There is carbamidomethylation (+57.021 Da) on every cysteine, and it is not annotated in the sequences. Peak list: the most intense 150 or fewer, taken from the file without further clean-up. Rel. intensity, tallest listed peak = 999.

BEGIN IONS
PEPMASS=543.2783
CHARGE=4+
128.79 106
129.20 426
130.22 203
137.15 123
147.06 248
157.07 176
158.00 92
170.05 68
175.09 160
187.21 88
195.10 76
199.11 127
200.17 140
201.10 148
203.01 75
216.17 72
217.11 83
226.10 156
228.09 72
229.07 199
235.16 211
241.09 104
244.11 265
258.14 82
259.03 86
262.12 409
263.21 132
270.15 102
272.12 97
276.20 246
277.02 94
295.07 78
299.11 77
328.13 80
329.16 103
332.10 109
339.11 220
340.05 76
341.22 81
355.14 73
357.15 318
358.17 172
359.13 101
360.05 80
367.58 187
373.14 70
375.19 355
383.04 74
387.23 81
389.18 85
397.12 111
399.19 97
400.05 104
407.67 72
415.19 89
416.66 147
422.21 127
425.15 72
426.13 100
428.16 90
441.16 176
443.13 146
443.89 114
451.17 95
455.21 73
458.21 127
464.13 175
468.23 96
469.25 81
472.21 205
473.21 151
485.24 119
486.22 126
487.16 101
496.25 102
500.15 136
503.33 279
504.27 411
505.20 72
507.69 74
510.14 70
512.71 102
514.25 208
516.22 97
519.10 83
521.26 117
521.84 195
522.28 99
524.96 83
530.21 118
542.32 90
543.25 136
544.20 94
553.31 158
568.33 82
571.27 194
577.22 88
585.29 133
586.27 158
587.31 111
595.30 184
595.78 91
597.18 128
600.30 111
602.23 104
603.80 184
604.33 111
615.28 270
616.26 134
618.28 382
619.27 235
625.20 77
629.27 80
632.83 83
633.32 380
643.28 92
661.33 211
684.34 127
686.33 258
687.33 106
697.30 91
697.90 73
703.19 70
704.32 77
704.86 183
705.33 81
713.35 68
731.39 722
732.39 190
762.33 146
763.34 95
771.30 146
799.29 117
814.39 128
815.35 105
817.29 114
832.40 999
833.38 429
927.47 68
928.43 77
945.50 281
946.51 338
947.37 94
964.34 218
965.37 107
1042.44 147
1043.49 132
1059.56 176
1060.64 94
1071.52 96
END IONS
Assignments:
147.06,y1 +K
262.12,y2 +D
375.19,y3 +L
503.33,y4 +K
618.28,y5 +D
731.39,y6 +L
832.40,y7 +T
945.50,y8 +L
1059.56,y9 +N
603.80,y10++ +F
704.86,y12++ +SD
276.20,b2 +FK
389.18,b3 +L
195.10,b3++
504.27,b4 +D
633.32,b5 +E
762.33,b6 +E
425.15,b7++ +S
964.34,b8 +D
357.15,y3-H2O
485.24,y4-H2O
600.30,y5-H2O
713.35,y6-H2O
814.39,y7-H2O
927.47,y8-H2O
928.43,y8-NH3
258.14,b2-H2O
615.28,b5-H2O
486.22,b4-H2O or y4-NH3
505.20,b4 isotope
732.39,y6 isotope
833.38,y7 isotope
965.37,b8 isotope
1060.64,y9 isotope
Proposed peptide: FKLDEESDFNLTLDKLDK, probability 0.99
PTMs: none
Elemental formula: C97H152N22O34
Calculated monoisotopic mass: 2169.0841 Da
Backbone bonds with an ion: 16 of 17
Protein match: Peptidase-like (Tery_1892, Q114C6)
Location: 42-59
Organism: Trichodesmium erythraeum

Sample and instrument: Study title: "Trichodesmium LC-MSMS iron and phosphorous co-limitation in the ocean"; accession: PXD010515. Sample source (organism): Trichodesmium erythraeum IMS101. Experimental condition: strain: IMS101. Digested with trypsin. MS instrument: Orbitrap Fusion. Expect fragment mass errors of up to 0.5 m/z.